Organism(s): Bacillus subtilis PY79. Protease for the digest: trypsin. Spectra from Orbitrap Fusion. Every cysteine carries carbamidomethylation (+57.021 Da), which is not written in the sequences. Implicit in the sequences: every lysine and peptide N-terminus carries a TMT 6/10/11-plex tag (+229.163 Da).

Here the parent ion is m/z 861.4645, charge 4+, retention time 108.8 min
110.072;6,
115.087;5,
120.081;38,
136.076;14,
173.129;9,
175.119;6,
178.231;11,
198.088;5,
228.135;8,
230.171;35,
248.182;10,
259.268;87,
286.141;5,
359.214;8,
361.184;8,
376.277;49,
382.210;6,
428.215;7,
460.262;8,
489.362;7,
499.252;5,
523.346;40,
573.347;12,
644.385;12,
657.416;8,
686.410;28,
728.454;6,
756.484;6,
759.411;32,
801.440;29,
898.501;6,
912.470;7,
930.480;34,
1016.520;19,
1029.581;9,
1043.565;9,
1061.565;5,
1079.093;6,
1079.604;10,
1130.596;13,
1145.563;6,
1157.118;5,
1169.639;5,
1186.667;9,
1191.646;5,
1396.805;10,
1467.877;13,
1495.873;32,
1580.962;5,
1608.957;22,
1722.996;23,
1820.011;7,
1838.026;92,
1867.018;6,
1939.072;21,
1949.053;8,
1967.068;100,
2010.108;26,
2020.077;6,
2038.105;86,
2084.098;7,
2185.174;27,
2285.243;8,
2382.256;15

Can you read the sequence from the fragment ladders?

The uncharged mass of the precursor at m/z 861.4645 (4+) is 3441.829 Da.

The y ions, taken from the C-terminus, build up from water plus a proton (19.018):
y1 376.277: +357.259 = K(+229.16)
y2 523.346: +147.069 = F
y3 686.410: +163.064 = Y
y4 801.440: +115.030 = D
y5 930.480: +129.040 = E
y6 1043.565: +113.085 = L/I
y7 1130.596: +87.031 = S
Whole peptide (MH+) minus the last y ion: 2312.24 = a stretch that the mass alone does not identify

b series, reading in from the N-terminus, initial value a proton (1.007):
b1 359.214: +358.207 = E with the terminal +229.16
b2 460.262: +101.048 = T
b3 573.347: +113.085 = L/I
b4 644.385: +71.038 = A
b5 759.411: +115.026 = tentatively D
b 1186.667: +427.256 = a stretch that the mass alone does not identify
b 1396.805: +210.138 = possibly L/I + P
b 1495.873: +99.068 = V
b 1608.957: +113.084 = L/I
b 1722.996: +114.039 = N
b 1838.026: +115.030 = D
b 1967.068: +129.042 = E
b 2038.105: +71.037 = A
b 2185.174: +147.069 = F

Across the two ladders, b 2185.174 to the complement of y 1130.596: 128.07 = Q

So far the sequence reads ETLA{115.026}{427.256}{210.138}VLNDEAFQSLEDYFK, with masses in place of the unread parts. Read L as L or I.

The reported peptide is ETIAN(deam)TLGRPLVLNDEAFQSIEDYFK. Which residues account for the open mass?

N(deam) weighs 115.027, for the gap of 115.026.
TLGR weighs 427.254, for the gap of 427.256.
PL weighs 210.137, for the gap of 210.138.
Its calculated mass is 3441.807 Da, and the precursor gives 3441.829.

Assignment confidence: confident, 99%
Marked peaks: 376.277 = y1+; 523.346 = y2+; 686.410 = y3+; 801.440 = y4+; 930.480 = y5+; 1043.565 = y6+; 1130.596 = y7+; 359.214 = b1+; 460.262 = b2+; 573.347 = b3+; 644.385 = b4+; 759.411 = b5+; 1186.667 = b9+; 1396.805 = b11+; 1495.873 = b12+; 1608.957 = b13+; 1722.996 = b14+; 1838.026 = b15+; 1967.068 = b16+; 2038.105 = b17+; 2185.174 = b18+; 1157.118 = b19++; 912.470 = y5-H2O+; 1169.639 = b9-NH3+; 1820.011 = b15-H2O+; 1949.053 = b16-H2O+; 2382.256 = b20-H2O+; 1467.877 = a12+; 1580.962 = a13+; 1939.072 = a16+; 2010.108 = a17+; 228.135 = int(LN); 120.081 = Imm-F; 136.076 = Imm-Y; 230.171 = cleaved tag